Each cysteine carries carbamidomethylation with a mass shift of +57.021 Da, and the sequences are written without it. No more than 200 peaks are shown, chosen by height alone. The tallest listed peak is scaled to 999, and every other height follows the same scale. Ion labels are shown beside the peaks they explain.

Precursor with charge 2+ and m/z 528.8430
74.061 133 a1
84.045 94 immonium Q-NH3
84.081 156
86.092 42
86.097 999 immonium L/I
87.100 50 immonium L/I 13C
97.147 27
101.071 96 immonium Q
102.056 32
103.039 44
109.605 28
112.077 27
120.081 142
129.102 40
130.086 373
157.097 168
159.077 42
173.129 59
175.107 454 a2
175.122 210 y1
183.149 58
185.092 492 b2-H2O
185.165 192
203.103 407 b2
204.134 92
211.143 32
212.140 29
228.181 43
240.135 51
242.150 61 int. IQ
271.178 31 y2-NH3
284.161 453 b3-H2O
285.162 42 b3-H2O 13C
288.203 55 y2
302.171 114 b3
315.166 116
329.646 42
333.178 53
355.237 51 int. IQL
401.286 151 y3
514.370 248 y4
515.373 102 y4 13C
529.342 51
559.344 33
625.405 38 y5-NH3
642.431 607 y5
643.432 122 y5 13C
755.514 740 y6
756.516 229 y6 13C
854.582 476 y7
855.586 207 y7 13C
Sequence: TTVIQLLLR (prob. 0.99)
Mods: none
Calculated mass: 1055.6703 Da
Share of listed intensity explained: 77%
From protein: Lipid A ABC exporter family, fused ATPase and inner membrane subunits (Pden_2002, A1B3K0)
Observed mass: 1055.671 Da
Residues the ladder does not order: none

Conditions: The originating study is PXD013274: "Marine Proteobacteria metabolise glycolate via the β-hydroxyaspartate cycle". The sample derives from Paracoccus denitrificans PD1222. Sample conditions: strain: PD1222; material: cells; time: mid-exponential phase; extract: SDS lysate, tryptic peptides (SP3). The digestion used trypsin. Acquired on Q Exactive.